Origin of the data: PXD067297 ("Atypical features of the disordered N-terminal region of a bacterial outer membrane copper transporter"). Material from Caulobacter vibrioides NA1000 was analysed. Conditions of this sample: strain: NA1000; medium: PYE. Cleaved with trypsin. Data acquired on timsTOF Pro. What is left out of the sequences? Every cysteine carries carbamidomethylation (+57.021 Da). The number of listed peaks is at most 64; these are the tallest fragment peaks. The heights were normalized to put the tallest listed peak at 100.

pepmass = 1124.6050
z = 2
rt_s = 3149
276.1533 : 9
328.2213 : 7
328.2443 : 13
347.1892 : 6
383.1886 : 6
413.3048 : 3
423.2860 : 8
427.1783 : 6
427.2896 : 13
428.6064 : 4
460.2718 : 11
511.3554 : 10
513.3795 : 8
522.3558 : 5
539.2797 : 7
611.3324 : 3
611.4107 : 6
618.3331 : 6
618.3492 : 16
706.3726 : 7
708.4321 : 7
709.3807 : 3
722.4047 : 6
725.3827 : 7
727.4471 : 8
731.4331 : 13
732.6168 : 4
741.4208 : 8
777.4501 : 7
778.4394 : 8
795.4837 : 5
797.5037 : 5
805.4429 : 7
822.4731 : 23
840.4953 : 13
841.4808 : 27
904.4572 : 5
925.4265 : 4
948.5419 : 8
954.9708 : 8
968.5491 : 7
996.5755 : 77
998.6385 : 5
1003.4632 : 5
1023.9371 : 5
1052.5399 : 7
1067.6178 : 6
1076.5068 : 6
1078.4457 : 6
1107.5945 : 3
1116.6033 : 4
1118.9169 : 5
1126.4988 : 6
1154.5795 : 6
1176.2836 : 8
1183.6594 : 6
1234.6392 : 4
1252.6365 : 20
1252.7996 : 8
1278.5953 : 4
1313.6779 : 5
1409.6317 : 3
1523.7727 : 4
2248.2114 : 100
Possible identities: {"ILTLVADNPEDAPPALSALAEK": "99%"}
PTMs: none; Matched intensity: 53%; Cleavages seen: 11 of 21; Source protein: Uncharacterized protein (CCNA_02565, A0A0H3CAU9); Protein positions: 143-164; Observed mass: 2247.195 Da; Termini: one end was not made by the enzyme
Assigned peaks:
276.1533  y2
328.2213  b3
347.1892  y3
427.2896  int LTLV
460.2718  y4
522.3558  b5-H2O
611.4107  b6
618.3492  y6
708.4321  b7-H2O
731.4331  y7
822.4731  b8-H2O
840.4953  b8
904.4572  y18 2+
996.5755  y10
1067.6178  y11
1234.6392  b12-H2O
1252.6365  b12
2248.2114  p